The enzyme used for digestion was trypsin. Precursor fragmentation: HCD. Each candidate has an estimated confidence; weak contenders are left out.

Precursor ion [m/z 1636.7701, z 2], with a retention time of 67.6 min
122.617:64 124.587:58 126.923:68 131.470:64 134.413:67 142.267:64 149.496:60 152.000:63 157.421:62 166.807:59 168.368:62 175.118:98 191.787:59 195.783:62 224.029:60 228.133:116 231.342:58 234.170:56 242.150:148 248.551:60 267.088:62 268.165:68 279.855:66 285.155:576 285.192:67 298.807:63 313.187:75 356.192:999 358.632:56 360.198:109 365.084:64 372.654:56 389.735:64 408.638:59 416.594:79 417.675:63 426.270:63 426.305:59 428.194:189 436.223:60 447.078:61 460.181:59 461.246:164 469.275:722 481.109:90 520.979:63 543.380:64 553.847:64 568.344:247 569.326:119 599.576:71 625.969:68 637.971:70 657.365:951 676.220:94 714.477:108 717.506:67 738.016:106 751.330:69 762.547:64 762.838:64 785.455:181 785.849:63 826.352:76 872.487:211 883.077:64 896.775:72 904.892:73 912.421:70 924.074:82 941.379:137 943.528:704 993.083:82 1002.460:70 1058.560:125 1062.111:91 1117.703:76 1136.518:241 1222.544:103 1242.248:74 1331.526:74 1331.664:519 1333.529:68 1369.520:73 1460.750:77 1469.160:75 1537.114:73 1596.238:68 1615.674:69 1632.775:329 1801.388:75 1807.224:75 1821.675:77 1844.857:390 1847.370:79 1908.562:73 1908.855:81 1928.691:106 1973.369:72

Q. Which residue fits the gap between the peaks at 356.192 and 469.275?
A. gap=113.083; residue=leucine or isoleucine (L/I); residue mass=113.084

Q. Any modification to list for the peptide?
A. Yes, the following: carbamylation on the N-terminus, carbamidomethylation on C9 and carbamidomethylation on C14.

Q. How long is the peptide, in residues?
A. Residues: 30.

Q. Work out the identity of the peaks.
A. 175.12 = y1, 360.20 = y3, 461.25 = y4, 657.37 = y6, 785.46 = y7, 872.49 = y8, 943.53 = y9, 1058.56 = y10, 1331.66 = y12, 1632.78 = y14, 1844.86 = y16, 1136.52 = y20++, 228.13 = b2, 285.16 = b3, 356.19 = b4, 469.28 = b5, 568.34 = b6, 912.42 = b9-H2O, 242.15 = int LGA, 268.17 = int PGL, 313.19 = int SKP, 426.27 = int KPVT, 428.19 = int PGLC[Carbamidomethyl], 460.18 = int SWDA

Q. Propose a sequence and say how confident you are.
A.
  [Carbamyl]-ALGALVDSC[Carbamidomethyl]APGLC[Carbamidomethyl]PDWDSWDASKPVTNAR [confident]

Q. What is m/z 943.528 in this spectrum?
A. The ion y9 accounts for m/z 943.528: the last 9 residues (ASKPVTNAR), charge 1+.

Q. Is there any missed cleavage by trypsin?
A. Zero missed sites.

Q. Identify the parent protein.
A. Filamin-A (FLNA, P21333), residues 197 to 226.

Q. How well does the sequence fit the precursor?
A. The m/z calculates to 1636.7586, so the error is +7.0 ppm.